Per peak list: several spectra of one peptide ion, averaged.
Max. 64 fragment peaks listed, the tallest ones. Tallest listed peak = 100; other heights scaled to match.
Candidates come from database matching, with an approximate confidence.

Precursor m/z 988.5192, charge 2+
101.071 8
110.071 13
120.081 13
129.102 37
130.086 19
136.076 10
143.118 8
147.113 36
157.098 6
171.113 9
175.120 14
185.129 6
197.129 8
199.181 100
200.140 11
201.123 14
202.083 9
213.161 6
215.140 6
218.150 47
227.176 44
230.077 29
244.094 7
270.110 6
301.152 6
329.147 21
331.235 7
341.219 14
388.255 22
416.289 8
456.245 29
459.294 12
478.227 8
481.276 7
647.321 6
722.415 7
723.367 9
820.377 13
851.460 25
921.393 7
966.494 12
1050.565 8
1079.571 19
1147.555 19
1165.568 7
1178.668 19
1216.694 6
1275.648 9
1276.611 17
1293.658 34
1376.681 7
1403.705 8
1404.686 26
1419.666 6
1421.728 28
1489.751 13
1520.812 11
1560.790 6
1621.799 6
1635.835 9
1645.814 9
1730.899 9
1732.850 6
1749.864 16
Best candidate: LINDVQDVLDEQLAGLAK plus a sodium ion in place of a proton (+21.982 Da), site not determined
Conf.: 0.99
Other candidates: none
Protein match: PEP-dependent dihydroxyacetone kinase, dihydroxyacetone-binding subunit DhaK (dhaK, P76015) | Residues: 4-21
Assignments: a2 (199.18), y2 (218.15), b2 (227.18), y1-H2O (129.10), y1 (147.11), y12 (1293.66), int(ND) (230.08), b4 (456.25), y13 (1421.73), y8 (851.46), y4 (388.26), int(NDV) (329.15), y1-NH3 (130.09), y10 (1079.57), b11 (1276.61), y16 (1749.86), b3 (341.22), y2-NH3 (201.12), y5 (459.29), y9 (966.49), y2-H2O (200.14), y14 (1520.81), y12-H2O (1275.65), b15 (1645.81), int(GL) (171.11), y15 (1635.84), int(ND-CO) (202.08), int(GL-CO) (143.12), immonium Q (101.07), y13-H2O (1403.71), y3 (331.24), int(QD) (244.09), int(LA) (185.13), int(VL) (213.16), y16-NH3 (1732.85)

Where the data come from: The sample under study is from Escherichia coli. MS2 fragmentation method: HCD.